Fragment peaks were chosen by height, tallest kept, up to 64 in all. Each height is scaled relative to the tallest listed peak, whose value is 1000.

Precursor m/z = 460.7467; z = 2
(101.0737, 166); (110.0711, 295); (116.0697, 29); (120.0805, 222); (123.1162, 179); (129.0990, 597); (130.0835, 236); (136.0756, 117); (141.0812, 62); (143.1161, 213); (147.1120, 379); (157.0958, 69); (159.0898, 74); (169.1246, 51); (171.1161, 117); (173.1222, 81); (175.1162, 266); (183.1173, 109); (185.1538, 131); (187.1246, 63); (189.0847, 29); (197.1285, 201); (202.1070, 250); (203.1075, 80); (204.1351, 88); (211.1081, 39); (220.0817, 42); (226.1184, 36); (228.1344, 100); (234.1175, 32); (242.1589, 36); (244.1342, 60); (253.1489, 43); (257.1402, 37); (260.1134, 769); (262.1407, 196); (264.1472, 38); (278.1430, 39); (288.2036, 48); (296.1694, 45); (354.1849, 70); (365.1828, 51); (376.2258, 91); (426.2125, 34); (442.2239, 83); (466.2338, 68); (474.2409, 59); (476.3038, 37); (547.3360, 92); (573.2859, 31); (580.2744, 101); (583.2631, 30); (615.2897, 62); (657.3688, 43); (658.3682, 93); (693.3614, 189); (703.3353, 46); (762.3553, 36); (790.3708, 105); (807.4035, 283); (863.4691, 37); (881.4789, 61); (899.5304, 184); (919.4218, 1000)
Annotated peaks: 147.1120: y1 +K, 365.1828: y3 +SM, 466.2338: y4 +T, 580.2744: y5 +N, 693.3614: y6 +L, 807.4035: y7 +N, 228.1344: b2 +IN, 790.3708: y7-NH3, 211.1081: b2-NH3
Matches:
1. INLNTSMK [99%]
Chemical formula: C38H69N11O13S
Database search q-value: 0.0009
Observed mass: 919.479 Da

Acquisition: The proteins had been digested by trypsin.